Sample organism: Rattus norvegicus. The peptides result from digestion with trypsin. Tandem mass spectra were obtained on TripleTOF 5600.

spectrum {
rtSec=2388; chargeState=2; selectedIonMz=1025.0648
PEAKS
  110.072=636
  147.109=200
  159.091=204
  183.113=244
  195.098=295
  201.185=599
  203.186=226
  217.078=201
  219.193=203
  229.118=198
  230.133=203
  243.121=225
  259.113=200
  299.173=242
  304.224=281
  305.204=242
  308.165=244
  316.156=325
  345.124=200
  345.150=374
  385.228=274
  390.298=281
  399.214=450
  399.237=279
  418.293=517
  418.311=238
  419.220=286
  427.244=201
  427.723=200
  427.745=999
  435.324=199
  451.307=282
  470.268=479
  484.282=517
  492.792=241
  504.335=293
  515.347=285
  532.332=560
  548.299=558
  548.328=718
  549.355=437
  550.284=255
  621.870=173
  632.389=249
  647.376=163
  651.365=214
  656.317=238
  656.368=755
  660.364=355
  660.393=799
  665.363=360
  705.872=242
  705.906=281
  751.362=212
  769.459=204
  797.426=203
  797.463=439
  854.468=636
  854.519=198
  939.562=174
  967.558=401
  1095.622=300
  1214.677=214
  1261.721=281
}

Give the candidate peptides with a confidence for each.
{"[iTRAQ8plex]-LNQHGIQFSVISSSEV": "confident, 99%"}

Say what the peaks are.
- 418.293: b1
- 532.332: b2
- 660.393: b3
- 797.463: b4
- 854.468: b5
- 967.558: b6
- 1095.622: b7
- 665.363: b9(2+)
- 229.118: y2-18
- 316.156: y3-18
- 656.368: b9-18(2+)
- 705.906: b10-18(2+)
- 390.298: a1
- 504.335: a2
- 632.389: a3
- 769.459: a4
- 939.562: a6
- 110.072: H immonium

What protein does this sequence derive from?
Saccharopine dehydrogenase-like oxidoreductase (Sccpdh, Q6AY30), residues 414 to 429.

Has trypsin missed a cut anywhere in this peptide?
None present.